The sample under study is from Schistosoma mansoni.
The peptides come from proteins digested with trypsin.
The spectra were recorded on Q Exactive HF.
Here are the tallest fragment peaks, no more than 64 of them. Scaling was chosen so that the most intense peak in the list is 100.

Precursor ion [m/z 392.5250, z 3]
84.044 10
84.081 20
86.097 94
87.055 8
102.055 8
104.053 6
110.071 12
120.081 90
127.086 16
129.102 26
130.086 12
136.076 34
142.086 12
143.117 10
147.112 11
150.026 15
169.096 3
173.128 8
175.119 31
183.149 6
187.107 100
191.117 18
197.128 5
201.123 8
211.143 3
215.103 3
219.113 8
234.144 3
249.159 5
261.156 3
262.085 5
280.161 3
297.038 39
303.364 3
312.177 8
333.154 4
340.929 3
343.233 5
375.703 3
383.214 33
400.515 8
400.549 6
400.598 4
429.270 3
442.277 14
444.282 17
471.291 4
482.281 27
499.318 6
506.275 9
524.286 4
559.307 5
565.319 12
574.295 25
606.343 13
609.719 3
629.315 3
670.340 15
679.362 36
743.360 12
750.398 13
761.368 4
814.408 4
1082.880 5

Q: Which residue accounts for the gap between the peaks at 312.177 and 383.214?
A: The two peaks differ by 71.037; this matches alanine (A), residue mass 71.037.

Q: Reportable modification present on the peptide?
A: Yes. Modification list: oxidation on M6.

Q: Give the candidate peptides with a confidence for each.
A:
1. DVFANM(ox)VAHR (confident)

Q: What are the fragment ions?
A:
- 87.06: imm(N)
- 104.05: imm(M)
- 110.07: imm(H)
- 120.08: imm(F)
- 175.12: y1
- 187.11: a2
- 215.10: b2
- 312.18: y2
- 333.15: internal FAN
- 383.21: y3
- 482.28: y4
- 565.32: y5-CH4SO
- 629.32: y5
- 679.36: y6-CH4SO
- 743.36: y6
- 750.40: y7-CH4SO

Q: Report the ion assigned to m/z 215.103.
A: The peak at m/z 215.103 comes from b2, that is, the first 2 residues (DV), charge 1+.

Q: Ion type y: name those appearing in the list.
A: y1, y2, y3, y4, y5 and y6.

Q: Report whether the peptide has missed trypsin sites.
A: There are none.